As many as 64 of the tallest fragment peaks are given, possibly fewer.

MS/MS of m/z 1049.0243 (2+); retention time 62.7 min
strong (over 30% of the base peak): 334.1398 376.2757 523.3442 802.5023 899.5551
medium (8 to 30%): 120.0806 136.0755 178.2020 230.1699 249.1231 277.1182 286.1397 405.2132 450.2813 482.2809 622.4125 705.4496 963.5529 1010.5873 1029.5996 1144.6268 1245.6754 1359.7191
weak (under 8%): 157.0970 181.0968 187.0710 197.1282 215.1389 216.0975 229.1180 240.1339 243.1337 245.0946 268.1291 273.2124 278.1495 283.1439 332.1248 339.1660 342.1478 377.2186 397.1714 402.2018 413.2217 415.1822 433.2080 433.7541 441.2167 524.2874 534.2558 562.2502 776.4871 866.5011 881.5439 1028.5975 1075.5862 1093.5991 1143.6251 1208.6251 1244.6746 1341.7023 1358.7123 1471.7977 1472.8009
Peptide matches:
- FEGVELNTDEPPM(ox)VFK(tmt), 95%
Modifications: oxidation on M13 and a TMT 6/10/11-plex tag on K16 | Calculated mass: 2096.0339 Da | Mass error: +0.1 ppm | Explained intensity: 75% | Bonds covered: 9 of 15 | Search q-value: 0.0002 | Protein: Ubiquitin carboxyl-terminal hydrolase 14 (Usp14, Q9JMA1) | Neutral mass: 2096.034 Da | Order taken from the database: F1-E2, L6-E10, P12-M13
Peak assignments:
y6-CH4SO: 899.5551
y2: 523.3442
y5-CH4SO: 802.5023
y1: 376.2757
b3: 334.1398
b2: 277.1182
Imm-F: 120.0806
y6: 963.5529
y3: 622.4125
a2: 249.1231
intact tag: 230.1699
a4: 405.2132
y4-CH4SO: 705.4496
y7-CH4SO+i: 1029.5996
y8-CH4SO+i: 1144.6268
int EGV: 286.1397
y10-CH4SO+i: 1359.7191
y9-CH4SO+i: 1245.6754
y7-CH4SO: 1028.5975
y5: 866.5011
y8-CH4SO: 1143.6251
y9-CH4SO: 1244.6746
y10-CH4SO: 1358.7123
int PPM(ox): 342.1478
int EGVE: 415.1822
y11-CH4SO+i: 1472.8009
int EGV-H2O: 268.1291
int PPM(ox)V: 441.2167
b4: 433.2080
b5: 562.2502
y11-CH4SO: 1471.7977
a5: 534.2558

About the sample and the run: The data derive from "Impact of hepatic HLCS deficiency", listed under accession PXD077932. The sample comes from Mus musculus. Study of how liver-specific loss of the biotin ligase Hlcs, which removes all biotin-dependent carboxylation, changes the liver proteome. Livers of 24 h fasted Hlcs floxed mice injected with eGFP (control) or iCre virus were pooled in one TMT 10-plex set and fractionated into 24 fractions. The sample: run type: fraction series; material: liver; genotype: Hlcs floxed; time: 24 h fasted; tmt mix: eGFP-injected control and iCre-injected Hlcs liver knockout; fraction: 18. Proteolysis was carried out with trypsin. Acquisition details: instrument Orbitrap Fusion Lumos, fragmentation HCD.